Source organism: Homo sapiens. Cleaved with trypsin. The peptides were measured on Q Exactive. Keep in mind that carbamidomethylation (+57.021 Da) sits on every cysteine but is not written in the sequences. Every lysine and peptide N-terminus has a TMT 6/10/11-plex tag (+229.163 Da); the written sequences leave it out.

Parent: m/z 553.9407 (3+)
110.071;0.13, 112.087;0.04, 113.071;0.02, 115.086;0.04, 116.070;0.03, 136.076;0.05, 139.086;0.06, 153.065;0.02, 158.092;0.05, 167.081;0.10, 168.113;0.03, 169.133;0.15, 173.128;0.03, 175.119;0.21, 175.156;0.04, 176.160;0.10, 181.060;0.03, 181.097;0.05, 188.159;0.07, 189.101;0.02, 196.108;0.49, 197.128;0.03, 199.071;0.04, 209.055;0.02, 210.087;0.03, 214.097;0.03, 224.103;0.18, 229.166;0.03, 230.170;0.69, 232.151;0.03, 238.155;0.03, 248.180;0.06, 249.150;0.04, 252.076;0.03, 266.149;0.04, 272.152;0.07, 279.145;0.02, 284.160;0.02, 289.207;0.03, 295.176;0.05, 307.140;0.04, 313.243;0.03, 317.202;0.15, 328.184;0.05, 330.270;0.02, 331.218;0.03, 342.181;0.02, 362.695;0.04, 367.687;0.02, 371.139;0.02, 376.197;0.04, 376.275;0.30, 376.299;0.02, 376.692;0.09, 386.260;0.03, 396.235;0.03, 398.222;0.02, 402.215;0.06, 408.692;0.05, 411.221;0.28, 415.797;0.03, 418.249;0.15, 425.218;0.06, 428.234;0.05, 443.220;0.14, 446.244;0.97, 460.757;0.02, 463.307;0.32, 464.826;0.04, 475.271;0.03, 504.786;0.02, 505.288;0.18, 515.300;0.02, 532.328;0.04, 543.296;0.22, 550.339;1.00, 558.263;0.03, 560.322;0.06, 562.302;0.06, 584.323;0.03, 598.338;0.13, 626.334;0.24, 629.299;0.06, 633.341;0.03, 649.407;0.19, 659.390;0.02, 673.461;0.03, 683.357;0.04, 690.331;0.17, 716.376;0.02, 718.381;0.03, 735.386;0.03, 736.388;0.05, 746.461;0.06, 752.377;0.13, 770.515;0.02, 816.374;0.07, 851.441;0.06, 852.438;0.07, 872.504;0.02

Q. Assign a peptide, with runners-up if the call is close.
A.
* SEPM[Oxidation]GS[Phospho]PVSSK (confidence 0.99)

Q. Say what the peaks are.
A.
ion	m/z
whole tag	230.170
int(PVS-H2O)	266.149
int(PVS)	284.160
a1	289.207
b1	317.202
y1	376.275
a2	418.249
b2-H2O	428.234
b2	446.244
y2	463.307
a3	515.300
y3-H2O	532.328
b3	543.296
y3	550.339
b4-CH4SO	626.334
y4	649.407
b5-CH4SO	683.357
b4	690.331
y5	746.461
b6-H3PO4	816.374
y7-H3PO4	872.504

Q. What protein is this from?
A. Ataxin-2-like protein (ATXN2L, Q8WWM7), residues 589 to 599.

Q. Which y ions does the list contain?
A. y1, y2, y3, y4 and y5.

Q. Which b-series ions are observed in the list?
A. b1, b2, b3 and b4.

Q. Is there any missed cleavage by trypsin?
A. No missed cleavages.